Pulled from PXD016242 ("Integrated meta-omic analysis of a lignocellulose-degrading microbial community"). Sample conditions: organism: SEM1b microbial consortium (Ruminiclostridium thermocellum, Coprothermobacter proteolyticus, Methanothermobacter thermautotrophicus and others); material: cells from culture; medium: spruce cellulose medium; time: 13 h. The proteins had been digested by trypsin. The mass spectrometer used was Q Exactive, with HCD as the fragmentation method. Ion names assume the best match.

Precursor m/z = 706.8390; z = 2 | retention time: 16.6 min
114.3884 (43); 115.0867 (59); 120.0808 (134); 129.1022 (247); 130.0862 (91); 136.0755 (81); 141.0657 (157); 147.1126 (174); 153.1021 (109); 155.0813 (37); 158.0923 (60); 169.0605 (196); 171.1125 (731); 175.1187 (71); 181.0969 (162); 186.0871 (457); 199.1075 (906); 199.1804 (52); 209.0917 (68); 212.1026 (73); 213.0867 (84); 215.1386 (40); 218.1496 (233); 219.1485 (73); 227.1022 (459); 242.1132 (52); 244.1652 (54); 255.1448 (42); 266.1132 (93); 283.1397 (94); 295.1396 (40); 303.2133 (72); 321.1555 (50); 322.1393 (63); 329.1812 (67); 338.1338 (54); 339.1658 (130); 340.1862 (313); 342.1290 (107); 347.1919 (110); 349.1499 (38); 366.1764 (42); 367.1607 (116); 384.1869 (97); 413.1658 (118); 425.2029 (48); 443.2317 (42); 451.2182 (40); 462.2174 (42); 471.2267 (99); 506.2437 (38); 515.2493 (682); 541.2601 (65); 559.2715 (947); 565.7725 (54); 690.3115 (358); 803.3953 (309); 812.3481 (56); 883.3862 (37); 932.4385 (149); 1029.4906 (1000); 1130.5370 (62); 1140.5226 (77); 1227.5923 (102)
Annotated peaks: 147.1126 y1 | 218.1496 y2 | 347.1919 y3 | 462.2174 y4 | 559.2715 y5 | 690.3115 y6 | 803.3953 y7 | 932.4385 y8 | 1029.4906 y9 | 515.2493 y9²⁺ | 1130.5370 y10 | 565.7725 y10²⁺ | 1227.5923 y11 | 186.0871 b2 | 283.1397 b3 | 384.1869 b4 | 129.1022 y1-H2O | 130.0862 y1-NH3 | 329.1812 y3-H2O | 541.2601 y5-H2O | 506.2437 y9-H2O²⁺ | 169.0605 b2-NH3 | 266.1132 b3-NH3 | 366.1764 b4-H2O | 367.1607 b4-NH3 | 158.0923 a2 | 255.1448 a3 | 171.1125 int. PT-CO | 181.0969 int. PT-H2O | 199.1075 int. PT | 209.0917 int. PE-H2O | 212.1026 int. NP | 213.0867 int. PD | 227.1022 int. PE | 340.1862 int. PEI | 342.1290 int. PDE | 413.1658 int. PDEA | 425.2029 int. PTPE | 471.2267 int. PEIM
Possible sequences: {"ANPTPEIMPDEAK": "confident"}
Modified residues: none
Precursor error: -1.3 ppm
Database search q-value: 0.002
Taxon: Acetivibrio thermocellus
Order not shown by the fragments: A1-N2